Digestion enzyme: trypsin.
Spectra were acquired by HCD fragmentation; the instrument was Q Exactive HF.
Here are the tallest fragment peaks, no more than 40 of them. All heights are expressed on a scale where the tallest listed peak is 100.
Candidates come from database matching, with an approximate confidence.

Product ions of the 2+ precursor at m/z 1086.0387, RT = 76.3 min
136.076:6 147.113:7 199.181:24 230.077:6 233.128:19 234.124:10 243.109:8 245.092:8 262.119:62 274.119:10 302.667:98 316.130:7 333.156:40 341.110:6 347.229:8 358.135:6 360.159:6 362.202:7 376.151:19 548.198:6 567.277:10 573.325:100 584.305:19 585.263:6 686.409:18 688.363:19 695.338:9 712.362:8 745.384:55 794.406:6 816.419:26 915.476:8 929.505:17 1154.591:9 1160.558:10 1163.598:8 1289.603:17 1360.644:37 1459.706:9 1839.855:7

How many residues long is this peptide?
It has 19 residues.

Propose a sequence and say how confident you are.
IIDNQQVAENMNDLPESLK
Assignment confidence: 99%

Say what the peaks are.
y1 (147.113), y3 (347.229), y5 (573.325), y6 (686.409), y8 (915.476), y10 (1160.558), y11 (1289.603), y12 (1360.644), y13 (1459.706), b5 (584.305), b6 (712.362), b5-NH3 (567.277), b6-NH3 (695.338), b7-NH3 (794.406), a2 (199.181), int(DNQ) (358.135)

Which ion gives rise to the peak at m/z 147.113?
Ion: y1. m/z: 147.113. Corresponds to the last residue (K), charge 1+.

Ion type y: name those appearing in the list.
y1, y3, y5, y6, y8, y10, y11, y12 and y13.

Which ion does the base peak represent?
mz=573.325; ion=y5; description=the last 5 residues (PESLK), charge 1+